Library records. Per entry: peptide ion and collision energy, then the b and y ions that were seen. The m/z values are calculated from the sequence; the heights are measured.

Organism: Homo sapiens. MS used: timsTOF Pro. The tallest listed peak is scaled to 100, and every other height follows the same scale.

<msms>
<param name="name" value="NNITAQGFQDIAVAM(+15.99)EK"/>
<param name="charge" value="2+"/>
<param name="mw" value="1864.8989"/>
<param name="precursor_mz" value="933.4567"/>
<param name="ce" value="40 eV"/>
<peakList>
<peak m_z="342.177" intensity="89" label="b3"/>
<peak m_z="443.225" intensity="38" label="b4"/>
<peak m_z="494.228" intensity="91" label="y4"/>
<peak m_z="514.262" intensity="80" label="b5"/>
<peak m_z="664.333" intensity="68" label="y6"/>
<peak m_z="777.417" intensity="11" label="y7"/>
<peak m_z="974.469" intensity="70" label="b9"/>
<peak m_z="1089.496" intensity="100" label="b10"/>
<peak m_z="1224.593" intensity="38" label="y11"/>
</peakList>
</msms>

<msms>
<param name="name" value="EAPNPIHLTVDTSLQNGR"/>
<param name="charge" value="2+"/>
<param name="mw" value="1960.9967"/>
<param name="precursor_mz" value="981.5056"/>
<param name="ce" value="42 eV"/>
<peakList>
<peak m_z="759.378" intensity="100" label="b7"/>
<peak m_z="775.406" intensity="22" label="y7"/>
<peak m_z="872.462" intensity="64" label="b8"/>
<peak m_z="973.510" intensity="57" label="b9"/>
<peak m_z="989.501" intensity="58" label="y9"/>
<peak m_z="1072.579" intensity="54" label="b10"/>
<peak m_z="1090.549" intensity="17" label="y10"/>
<peak m_z="1340.692" intensity="22" label="y12"/>
</peakList>
</msms>

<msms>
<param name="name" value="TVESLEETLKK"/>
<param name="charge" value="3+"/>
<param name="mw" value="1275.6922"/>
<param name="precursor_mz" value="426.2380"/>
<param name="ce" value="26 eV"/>
<peakList>
<peak m_z="275.208" intensity="20" label="y2"/>
<peak m_z="330.166" intensity="19" label="b3"/>
<peak m_z="388.292" intensity="95" label="y3"/>
<peak m_z="417.198" intensity="20" label="b4"/>
<peak m_z="430.758" intensity="65" label="y7++"/>
<peak m_z="489.340" intensity="45" label="y4"/>
<peak m_z="530.282" intensity="41" label="b5"/>
<peak m_z="538.795" intensity="34" label="y9++"/>
<peak m_z="565.801" intensity="28" label="b10++"/>
<peak m_z="618.382" intensity="90" label="y5"/>
<peak m_z="747.425" intensity="100" label="y6"/>
<peak m_z="860.509" intensity="23" label="y7"/>
<peak m_z="889.415" intensity="3" label="b8"/>
<peak m_z="947.541" intensity="51" label="y8"/>
<peak m_z="1076.583" intensity="18" label="y9"/>
</peakList>
</msms>

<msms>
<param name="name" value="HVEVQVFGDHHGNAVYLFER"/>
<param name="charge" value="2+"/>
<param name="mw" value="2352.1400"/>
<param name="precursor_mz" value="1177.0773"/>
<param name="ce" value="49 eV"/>
<peakList>
<peak m_z="366.177" intensity="75" label="b3"/>
<peak m_z="593.304" intensity="100" label="b5"/>
<peak m_z="839.441" intensity="90" label="b7"/>
<peak m_z="897.483" intensity="65" label="y7"/>
<peak m_z="1011.489" intensity="54" label="b9"/>
<peak m_z="1148.548" intensity="81" label="b10"/>
<peak m_z="1205.606" intensity="64" label="y10"/>
<peak m_z="1285.607" intensity="7" label="b11"/>
<peak m_z="1342.629" intensity="15" label="b12"/>
</peakList>
</msms>

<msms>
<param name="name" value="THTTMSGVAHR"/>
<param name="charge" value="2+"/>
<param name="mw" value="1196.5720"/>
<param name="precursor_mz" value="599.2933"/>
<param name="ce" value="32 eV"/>
<peakList>
<peak m_z="539.305" intensity="52" label="y5"/>
<peak m_z="626.337" intensity="79" label="y6"/>
<peak m_z="757.377" intensity="76" label="y7"/>
<peak m_z="858.425" intensity="50" label="y8"/>
<peak m_z="959.473" intensity="100" label="y9"/>
</peakList>
</msms>

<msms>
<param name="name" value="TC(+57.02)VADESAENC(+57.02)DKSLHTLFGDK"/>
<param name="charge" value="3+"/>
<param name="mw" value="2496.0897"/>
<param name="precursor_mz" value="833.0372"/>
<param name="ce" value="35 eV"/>
<peakList>
<peak m_z="262.086" intensity="53" label="b2"/>
<peak m_z="361.154" intensity="93" label="b3"/>
<peak m_z="432.191" intensity="56" label="b4"/>
<peak m_z="466.230" intensity="25" label="y4"/>
<peak m_z="547.218" intensity="50" label="b5"/>
<peak m_z="573.319" intensity="31" label="y10++"/>
<peak m_z="579.314" intensity="47" label="y5"/>
<peak m_z="676.261" intensity="57" label="b6"/>
<peak m_z="680.361" intensity="39" label="y6"/>
<peak m_z="710.848" intensity="45" label="y12++"/>
<peak m_z="767.870" intensity="77" label="y13++"/>
<peak m_z="817.420" intensity="58" label="y7"/>
<peak m_z="834.330" intensity="44" label="b8"/>
<peak m_z="867.909" intensity="55" label="y15++"/>
<peak m_z="911.425" intensity="51" label="y16++"/>
<peak m_z="930.504" intensity="42" label="y8"/>
<peak m_z="959.899" intensity="52" label="b17++"/>
<peak m_z="975.947" intensity="42" label="y17++"/>
<peak m_z="1017.536" intensity="21" label="y9"/>
<peak m_z="1033.460" intensity="52" label="y18++"/>
<peak m_z="1068.979" intensity="52" label="y19++"/>
<peak m_z="1118.486" intensity="56" label="b20++"/>
<peak m_z="1118.513" intensity="89" label="y20++"/>
<peak m_z="1175.999" intensity="100" label="b21++"/>
<peak m_z="1198.528" intensity="43" label="y21++"/>
</peakList>
</msms>

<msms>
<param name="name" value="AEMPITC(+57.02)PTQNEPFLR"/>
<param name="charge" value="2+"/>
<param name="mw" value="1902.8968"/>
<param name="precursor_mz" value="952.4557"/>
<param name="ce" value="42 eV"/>
<peakList>
<peak m_z="532.324" intensity="70" label="y4"/>
<peak m_z="643.312" intensity="100" label="b6"/>
<peak m_z="661.367" intensity="59" label="y5"/>
<peak m_z="775.410" intensity="37" label="y6"/>
<peak m_z="1101.569" intensity="91" label="y9"/>
<peak m_z="1261.599" intensity="69" label="y10"/>
<peak m_z="1362.647" intensity="60" label="y11"/>
</peakList>
</msms>